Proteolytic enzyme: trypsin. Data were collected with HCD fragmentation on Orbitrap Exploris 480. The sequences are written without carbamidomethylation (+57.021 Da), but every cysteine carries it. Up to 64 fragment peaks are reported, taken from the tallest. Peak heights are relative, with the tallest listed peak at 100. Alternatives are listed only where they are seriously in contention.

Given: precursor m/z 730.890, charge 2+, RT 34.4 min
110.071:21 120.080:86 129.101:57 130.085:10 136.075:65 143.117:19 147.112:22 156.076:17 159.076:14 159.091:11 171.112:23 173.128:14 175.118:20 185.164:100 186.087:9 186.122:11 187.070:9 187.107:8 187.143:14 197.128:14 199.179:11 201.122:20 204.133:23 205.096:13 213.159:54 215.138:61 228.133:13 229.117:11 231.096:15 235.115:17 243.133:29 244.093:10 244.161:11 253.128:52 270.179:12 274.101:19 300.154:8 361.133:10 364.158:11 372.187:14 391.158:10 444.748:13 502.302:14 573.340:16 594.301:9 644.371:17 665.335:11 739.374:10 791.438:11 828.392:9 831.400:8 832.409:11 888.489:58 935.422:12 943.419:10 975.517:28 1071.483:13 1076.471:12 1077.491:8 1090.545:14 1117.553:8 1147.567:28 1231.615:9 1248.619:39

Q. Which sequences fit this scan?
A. VLTGDSPFAANALGK
ID confidence: confident

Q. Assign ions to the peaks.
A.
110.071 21 n/a
120.080 86 immonium F
129.101 57 y1-H2O
130.085 10 y1-NH3
136.075 65 n/a
143.117 19 internal-LG-CO
147.112 22 y1
156.076 17 n/a
159.076 14 internal-TG
159.091 11 n/a
171.112 23 internal-LG
173.128 14 n/a
175.118 20 n/a
185.164 100 a2
186.087 9 internal-AN
186.122 11 y2-H2O
187.070 9 n/a
187.107 8 y2-NH3
187.143 14 internal-LT-CO
197.128 14 internal-LT-H2O
199.179 11 n/a
201.122 20 n/a
204.133 23 y2
205.096 13 n/a
213.159 54 b2
215.138 61 internal-LT
228.133 13 n/a
229.117 11 n/a
231.096 15 n/a
235.115 17 n/a
243.133 29 n/a
244.093 10 n/a
244.161 11 n/a
253.128 52 n/a
270.179 12 n/a
274.101 19 internal-TGD
300.154 8 n/a
361.133 10 internal-TGDS
364.158 11 n/a
372.187 14 n/a
391.158 10 n/a
444.748 13 y9^2
502.302 14 y5
573.340 16 n/a
594.301 9 n/a
644.371 17 y7
665.335 11 n/a
739.374 10 n/a
791.438 11 y8
828.392 9 n/a
831.400 8 n/a
832.409 11 n/a
888.489 58 y9
935.422 12 n/a
943.419 10 n/a
975.517 28 y10
1071.483 13 n/a
1076.471 12 n/a
1077.491 8 n/a
1090.545 14 y11
1117.553 8 n/a
1147.567 28 y12
1231.615 9 n/a
1248.619 39 y13

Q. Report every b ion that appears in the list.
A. b2.

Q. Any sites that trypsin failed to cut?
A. No missed sites.